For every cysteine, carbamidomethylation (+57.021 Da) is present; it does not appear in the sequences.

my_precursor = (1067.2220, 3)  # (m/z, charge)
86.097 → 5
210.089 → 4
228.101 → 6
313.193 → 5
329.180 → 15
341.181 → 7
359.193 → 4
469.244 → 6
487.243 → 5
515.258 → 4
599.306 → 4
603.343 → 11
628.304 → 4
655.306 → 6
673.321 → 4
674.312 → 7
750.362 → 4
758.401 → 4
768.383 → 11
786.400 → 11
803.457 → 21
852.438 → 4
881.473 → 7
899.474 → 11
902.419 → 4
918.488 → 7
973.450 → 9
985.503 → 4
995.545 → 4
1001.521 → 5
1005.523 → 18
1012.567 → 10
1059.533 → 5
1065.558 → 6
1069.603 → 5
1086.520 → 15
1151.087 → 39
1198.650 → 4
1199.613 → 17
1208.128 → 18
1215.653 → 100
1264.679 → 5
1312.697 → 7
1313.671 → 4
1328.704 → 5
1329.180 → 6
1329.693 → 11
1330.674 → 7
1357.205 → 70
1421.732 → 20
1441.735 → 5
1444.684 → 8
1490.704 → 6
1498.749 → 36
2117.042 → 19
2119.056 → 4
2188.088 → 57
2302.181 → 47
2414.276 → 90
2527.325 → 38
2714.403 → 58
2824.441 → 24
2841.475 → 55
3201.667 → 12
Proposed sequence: GTSLQGELLLADLERLCDPLSDTVGTVQAK
Probability: 0.99
Mods: only the fixed ones
Elemental formula: C136H231N37O49S
Matched intensity: 68%
Bonds covered: 16 of 29
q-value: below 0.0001
Observed mass: 3198.644 Da
Assigned peaks:
1215.653 → y12
2414.276 → y22
1357.205 → y25²⁺
2188.088 → y20
2841.475 → y26
1151.087 → y21²⁺
2527.325 → y23
2824.441 → y26-NH3
803.457 → y8
2117.042 → y19
1005.523 → y10
329.180 → y3-NH3
899.474 → b9
603.343 → y6
786.400 → b8
768.383 → b8-H2O
1012.567 → b10
1312.697 → y13-H2O
918.488 → y9
881.473 → b9-H2O
341.181 → b4-H2O
1330.674 → y13
228.101 → b3-H2O
469.244 → b5-H2O
655.306 → b7-H2O
1490.704 → y14
86.097 → immonium L/I
487.243 → b5
1328.704 → y24²⁺
1001.521 → y18²⁺
673.321 → b7
995.545 → b10-NH3
758.401 → a8
359.193 → b4
1198.650 → b12
1313.671 → y13-NH3

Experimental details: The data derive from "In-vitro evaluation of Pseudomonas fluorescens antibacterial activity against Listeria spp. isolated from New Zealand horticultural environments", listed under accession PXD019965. Origin (species): Pseudomonas fluorescens. Sample conditions: material: cells; medium: BHI broth; time: 24 h growth; extract: whole-cell lysate, tryptic digest. Protein cleavage by trypsin. Note that the instrument was TripleTOF 6600.